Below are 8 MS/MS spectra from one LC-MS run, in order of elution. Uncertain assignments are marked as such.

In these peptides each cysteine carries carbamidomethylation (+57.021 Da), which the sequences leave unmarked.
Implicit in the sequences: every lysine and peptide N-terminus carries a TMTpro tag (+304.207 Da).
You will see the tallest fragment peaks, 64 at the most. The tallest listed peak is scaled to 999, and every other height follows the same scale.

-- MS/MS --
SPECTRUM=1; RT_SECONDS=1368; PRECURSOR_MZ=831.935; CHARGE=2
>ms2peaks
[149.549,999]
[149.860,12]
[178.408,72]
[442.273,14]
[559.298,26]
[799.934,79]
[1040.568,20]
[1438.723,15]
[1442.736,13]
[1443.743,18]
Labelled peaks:
442.273: b1
1040.568: b6
559.298: y5-64
799.934: p-64^2+
ID: HLIEQDFPGM(ox)R, 60%

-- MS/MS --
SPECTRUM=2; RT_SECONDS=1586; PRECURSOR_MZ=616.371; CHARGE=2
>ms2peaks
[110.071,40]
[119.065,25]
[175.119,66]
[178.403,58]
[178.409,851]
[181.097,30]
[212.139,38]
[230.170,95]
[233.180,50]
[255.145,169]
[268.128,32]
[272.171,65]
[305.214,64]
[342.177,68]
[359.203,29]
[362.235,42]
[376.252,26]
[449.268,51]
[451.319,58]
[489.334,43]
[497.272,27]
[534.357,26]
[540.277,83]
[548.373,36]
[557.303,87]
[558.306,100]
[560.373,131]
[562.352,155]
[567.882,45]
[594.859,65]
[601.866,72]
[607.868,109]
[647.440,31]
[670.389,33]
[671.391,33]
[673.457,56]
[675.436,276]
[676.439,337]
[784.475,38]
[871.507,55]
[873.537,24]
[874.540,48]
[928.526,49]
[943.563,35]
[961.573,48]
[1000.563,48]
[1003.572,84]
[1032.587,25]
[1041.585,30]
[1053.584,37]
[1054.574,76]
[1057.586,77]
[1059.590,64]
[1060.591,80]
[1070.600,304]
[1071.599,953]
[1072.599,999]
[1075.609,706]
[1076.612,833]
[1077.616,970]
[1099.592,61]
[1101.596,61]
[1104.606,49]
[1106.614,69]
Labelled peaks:
175.119: y1
272.171: y2
359.203: y3
557.303: y5
670.389: y6
362.235: b1
449.268: b2
562.352: b3
675.436: b4
873.537: b6
255.145: y2-17
342.177: y3-17
540.277: y5-17
534.357: a3
647.440: a4
305.214: intact tag
ID: GSLLPTSPR, 90%

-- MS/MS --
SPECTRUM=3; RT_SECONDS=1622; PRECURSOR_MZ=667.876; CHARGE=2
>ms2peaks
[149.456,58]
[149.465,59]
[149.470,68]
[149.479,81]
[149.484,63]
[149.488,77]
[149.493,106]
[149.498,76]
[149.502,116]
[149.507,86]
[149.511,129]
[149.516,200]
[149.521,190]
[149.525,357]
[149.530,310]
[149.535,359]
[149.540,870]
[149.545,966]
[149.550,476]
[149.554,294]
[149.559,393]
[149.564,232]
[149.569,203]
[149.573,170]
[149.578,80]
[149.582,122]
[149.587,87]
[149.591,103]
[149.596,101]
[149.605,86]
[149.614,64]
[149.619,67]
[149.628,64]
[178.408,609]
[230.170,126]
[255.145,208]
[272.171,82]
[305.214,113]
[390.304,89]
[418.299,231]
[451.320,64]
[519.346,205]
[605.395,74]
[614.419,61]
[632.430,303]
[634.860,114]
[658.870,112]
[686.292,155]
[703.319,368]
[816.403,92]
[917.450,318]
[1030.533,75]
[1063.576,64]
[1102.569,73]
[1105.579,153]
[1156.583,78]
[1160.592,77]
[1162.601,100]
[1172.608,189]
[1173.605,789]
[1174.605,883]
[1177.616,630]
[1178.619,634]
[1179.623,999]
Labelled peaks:
272.171: y2
703.319: y6
816.403: y7
917.450: y8
418.299: b1
519.346: b2
632.430: b3
1063.576: b7
255.145: y2-17
686.292: y6-17
614.419: b3-18
390.304: a1
658.870: p-18^2+
305.214: intact tag
ID: LTIPSSCPR, 99%

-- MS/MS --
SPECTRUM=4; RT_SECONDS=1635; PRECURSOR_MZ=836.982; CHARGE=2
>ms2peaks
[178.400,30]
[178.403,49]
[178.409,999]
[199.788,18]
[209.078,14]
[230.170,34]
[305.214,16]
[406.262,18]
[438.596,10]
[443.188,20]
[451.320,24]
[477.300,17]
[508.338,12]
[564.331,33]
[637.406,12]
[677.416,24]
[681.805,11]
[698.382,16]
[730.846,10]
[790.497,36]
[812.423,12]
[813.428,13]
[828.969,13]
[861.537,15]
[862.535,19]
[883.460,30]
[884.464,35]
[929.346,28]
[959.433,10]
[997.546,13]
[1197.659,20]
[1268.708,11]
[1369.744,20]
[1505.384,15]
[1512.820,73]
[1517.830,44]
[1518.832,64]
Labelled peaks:
451.320: y1
698.382: y3
812.423: y4
883.460: y5
406.262: b1
477.300: b2
564.331: b3
677.416: b4
790.497: b5
861.537: b6
305.214: intact tag
813.428: y4 M+1
ID: TASLIANSCK, 90%

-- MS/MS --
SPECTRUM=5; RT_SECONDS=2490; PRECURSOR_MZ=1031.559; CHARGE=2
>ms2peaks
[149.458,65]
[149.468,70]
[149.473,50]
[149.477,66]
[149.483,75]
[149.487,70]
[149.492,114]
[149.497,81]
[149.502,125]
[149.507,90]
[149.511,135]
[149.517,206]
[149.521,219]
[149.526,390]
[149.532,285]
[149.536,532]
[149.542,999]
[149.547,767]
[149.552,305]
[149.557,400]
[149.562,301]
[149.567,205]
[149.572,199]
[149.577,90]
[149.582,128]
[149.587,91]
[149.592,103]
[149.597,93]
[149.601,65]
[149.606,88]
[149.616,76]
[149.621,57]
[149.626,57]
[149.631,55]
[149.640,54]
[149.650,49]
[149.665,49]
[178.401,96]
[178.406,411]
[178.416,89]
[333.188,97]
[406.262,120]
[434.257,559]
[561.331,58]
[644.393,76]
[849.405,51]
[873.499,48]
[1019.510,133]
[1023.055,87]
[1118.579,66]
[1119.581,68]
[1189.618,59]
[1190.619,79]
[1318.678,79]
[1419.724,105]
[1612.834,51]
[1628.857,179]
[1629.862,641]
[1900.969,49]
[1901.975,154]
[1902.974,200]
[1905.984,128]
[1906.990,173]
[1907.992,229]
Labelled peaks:
333.188: y3
849.405: y8
1019.510: y10
1118.579: y11
1189.618: y12
1628.857: y16
434.257: b1
644.393: b3
873.499: b5
406.262: a1
1119.581: y11 M+1
1190.619: y12 M+1
ID: EPLTQAVGLSTQAEGTR, 90%

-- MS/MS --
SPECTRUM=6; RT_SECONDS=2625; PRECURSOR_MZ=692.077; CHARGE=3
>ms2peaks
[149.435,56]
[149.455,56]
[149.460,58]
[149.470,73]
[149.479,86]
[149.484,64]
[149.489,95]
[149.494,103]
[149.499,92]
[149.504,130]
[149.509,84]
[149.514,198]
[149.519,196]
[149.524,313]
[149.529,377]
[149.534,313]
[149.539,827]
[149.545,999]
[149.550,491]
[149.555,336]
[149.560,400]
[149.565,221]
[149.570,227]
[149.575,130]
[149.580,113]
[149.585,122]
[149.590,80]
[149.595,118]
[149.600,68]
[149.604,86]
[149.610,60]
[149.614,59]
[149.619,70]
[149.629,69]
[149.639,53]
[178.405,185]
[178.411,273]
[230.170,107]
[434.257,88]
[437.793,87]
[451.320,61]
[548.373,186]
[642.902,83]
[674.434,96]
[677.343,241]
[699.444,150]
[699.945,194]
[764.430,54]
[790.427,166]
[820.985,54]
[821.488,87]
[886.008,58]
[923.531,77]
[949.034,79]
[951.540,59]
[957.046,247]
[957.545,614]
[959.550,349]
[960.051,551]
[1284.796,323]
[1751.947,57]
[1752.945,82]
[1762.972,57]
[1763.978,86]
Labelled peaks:
451.320: y1
548.373: y2
437.793: y5^2+
1284.796: y9
642.902: y9^2+
699.444: y10^2+
820.985: y12^2+
434.257: b1
677.343: b3
790.427: b4
699.945: y10^2+ M+1
821.488: y12^2+ M+1
ID: EQDLPLAEAVRPK, 90%

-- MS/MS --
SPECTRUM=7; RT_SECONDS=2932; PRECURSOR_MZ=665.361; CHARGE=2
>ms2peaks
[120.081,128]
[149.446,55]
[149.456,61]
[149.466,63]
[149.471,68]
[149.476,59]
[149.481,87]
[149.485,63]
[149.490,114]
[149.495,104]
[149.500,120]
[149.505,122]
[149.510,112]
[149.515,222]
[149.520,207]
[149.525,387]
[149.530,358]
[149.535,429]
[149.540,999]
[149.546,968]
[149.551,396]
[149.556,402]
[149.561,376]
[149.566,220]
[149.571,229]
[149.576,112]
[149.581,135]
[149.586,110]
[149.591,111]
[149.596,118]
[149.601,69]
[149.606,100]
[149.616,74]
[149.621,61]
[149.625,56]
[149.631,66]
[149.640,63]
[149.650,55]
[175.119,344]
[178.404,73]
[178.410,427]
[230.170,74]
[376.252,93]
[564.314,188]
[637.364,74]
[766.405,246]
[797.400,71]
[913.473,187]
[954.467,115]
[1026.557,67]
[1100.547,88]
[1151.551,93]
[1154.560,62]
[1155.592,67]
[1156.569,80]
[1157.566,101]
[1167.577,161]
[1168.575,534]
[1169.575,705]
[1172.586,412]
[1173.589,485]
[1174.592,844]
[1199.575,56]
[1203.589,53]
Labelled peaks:
175.119: y1
564.314: y4
954.467: y7
376.252: b1
637.364: b3
766.405: b4
913.473: b5
1026.557: b6
1155.592: b7
120.081: immonium F
ID: AFNEFLER, 90%

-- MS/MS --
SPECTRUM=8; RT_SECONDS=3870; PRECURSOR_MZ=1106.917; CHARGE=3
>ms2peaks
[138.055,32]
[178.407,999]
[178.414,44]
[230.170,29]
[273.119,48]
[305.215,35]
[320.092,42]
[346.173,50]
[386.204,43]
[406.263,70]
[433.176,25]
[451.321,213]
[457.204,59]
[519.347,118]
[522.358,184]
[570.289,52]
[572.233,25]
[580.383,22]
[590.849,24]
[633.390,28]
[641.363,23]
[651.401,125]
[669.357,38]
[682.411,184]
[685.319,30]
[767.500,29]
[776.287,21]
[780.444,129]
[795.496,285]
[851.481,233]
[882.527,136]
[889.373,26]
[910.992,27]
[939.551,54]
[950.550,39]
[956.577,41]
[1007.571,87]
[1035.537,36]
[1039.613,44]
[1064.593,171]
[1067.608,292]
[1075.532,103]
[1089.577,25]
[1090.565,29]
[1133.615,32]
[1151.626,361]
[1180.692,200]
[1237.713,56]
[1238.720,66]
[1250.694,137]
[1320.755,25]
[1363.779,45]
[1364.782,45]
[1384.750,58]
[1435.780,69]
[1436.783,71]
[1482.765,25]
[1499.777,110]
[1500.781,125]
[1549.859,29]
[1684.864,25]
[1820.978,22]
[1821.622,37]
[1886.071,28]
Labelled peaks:
451.321: y1
522.358: y2
651.401: y3
780.444: y4
851.481: y5
950.550: y6
1007.571: y7
1064.593: y8
1151.626: y9
1250.694: y10
1363.779: y11
406.263: b1
519.347: b2
682.411: b3
795.496: b4
882.527: b5
939.551: b6
1067.608: b7
1180.692: b8
1237.713: b9
1384.750: b10
1499.777: b11
633.390: y3-18
1133.615: y9-18
1320.755: b10-64
1435.780: b11-64
767.500: a4
1039.613: a7
273.119: internal SGQ
320.092: internal GM(ox)D
386.204: internal ISGQ
433.176: internal IGM(ox)D
457.204: internal PSSGQ
570.289: internal PSSGQL
305.215: intact tag
1238.720: b9 M+1
1364.782: y11 M+1
1436.783: b11-64 M+1
1500.781: b11 M+1
ID: TIYISGQIGM(ox)DPSSGQLVSGGVAEEAK, 99%

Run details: The sample is from Homo sapiens. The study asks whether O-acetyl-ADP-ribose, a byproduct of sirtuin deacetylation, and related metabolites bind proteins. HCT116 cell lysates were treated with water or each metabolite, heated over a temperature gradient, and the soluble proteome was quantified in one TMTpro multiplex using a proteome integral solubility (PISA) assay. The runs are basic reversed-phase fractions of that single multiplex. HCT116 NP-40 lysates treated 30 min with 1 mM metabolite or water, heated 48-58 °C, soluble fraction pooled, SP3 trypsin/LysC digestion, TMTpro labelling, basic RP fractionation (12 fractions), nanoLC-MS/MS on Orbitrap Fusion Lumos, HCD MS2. Experimental condition: strain: HCT116; material: cell lysate; extract: soluble fraction after 48-58 °C heat gradient; multiplexed treatments: water control, O-acetyl-ADP-ribose, ADP-ribose, nicotinamide, NAD, AMP (1 mM each). The digesting enzyme was trypsin. The instrument was Orbitrap Fusion Lumos, and the fragmentation method was HCD.